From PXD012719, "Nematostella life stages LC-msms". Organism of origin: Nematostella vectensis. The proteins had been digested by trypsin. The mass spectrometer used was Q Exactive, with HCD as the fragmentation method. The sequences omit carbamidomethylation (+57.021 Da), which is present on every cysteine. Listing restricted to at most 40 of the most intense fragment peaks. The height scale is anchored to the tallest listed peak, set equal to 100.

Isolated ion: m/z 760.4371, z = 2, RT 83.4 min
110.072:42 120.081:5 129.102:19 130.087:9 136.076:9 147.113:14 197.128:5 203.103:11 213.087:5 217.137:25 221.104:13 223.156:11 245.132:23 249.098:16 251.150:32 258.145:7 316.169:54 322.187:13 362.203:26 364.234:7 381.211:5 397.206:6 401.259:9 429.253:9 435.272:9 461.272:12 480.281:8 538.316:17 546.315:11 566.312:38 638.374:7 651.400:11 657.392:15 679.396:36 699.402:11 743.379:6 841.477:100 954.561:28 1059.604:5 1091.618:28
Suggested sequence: MIAIHLPSPVVSQK
Certainty: 99%
Mods: none | Molecular formula: C69H118N18O18S | Monoisotopic mass: 1518.8592 Da | Explained intensity: 88% | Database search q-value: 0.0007 | From protein: Tr-type G domain-containing protein (NEMVEDRAFT_v1g162182, A7RSB9) | Organism: Nematostella vectensis | Measured neutral mass: 1518.860 Da
Assignments:
- 841.477: y(8)
- 316.169: b(3)
- 110.072: imm. H
- 566.312: b(5)
- 679.396: b(6)
- 251.150: int(IH)
- 1091.618: y(10)
- 954.561: y(9)
- 362.203: y(3)
- 217.137: a(2)
- 245.132: b(2)
- 129.102: y(1)-H2O
- 538.316: a(5)
- 657.392: y(6)
- 147.113: y(1)
- 322.187: int(AIH)
- 461.272: y(4)
- 546.315: y(10)(2+)
- 651.400: a(6)
- 223.156: int(IH-CO)
- 401.259: a(4)
- 435.272: int(IAIH)
- 130.087: y(1)-NH3
- 429.253: b(4)
- 480.281: int(PSPVV)
- 258.145: y(2)-NH3
- 638.374: y(12)(2+)
- 364.234: int(IHL)
- 381.211: int(PSPV)
- 197.128: int(PV)
- 1059.604: b(10)